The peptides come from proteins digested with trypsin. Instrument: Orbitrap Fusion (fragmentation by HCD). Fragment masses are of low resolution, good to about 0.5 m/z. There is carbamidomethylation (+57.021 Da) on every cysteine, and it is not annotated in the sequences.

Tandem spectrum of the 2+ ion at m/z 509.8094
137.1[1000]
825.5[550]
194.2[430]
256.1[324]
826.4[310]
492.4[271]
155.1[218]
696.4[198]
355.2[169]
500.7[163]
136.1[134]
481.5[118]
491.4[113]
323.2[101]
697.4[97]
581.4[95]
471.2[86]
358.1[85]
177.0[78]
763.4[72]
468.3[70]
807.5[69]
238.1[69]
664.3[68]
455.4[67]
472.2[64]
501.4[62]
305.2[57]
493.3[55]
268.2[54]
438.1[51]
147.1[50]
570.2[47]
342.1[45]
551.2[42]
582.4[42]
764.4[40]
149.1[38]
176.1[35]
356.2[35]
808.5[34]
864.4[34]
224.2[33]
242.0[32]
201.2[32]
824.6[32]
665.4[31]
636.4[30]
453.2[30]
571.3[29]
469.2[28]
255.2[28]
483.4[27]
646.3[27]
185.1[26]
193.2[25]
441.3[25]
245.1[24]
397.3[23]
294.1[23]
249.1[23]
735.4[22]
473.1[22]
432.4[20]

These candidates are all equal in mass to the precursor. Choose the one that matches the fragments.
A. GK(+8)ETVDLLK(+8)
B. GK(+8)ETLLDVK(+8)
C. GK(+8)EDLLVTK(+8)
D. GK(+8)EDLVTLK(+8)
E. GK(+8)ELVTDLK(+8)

C fits best. Matched b and y ions per candidate: 10 for A, 9 for B, 16 for C, 13 for D and 10 for E.

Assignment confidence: 0.99
Assigned peaks:
y1-H2O	137.1
y1	155.1
b2-H2O	176.1
b2-NH3	177.0
b2	194.2
y2	256.1
b3-H2O	305.2
b3	323.2
y3	355.2
y3+i	356.2
b4	438.1
y4	468.3
y4+i	469.2
y8^2	481.5
precursor-H2O^2	500.7
b5	551.2
y5	581.4
y5+i	582.4
a6	636.4
b6-H2O	646.3
b6	664.3
b6+i	665.4
y6	696.4
y6+i	697.4
a7	735.4
b7	763.4
b7+i	764.4
y7-H2O	807.5
y7	825.5
y7+i	826.4
b8	864.4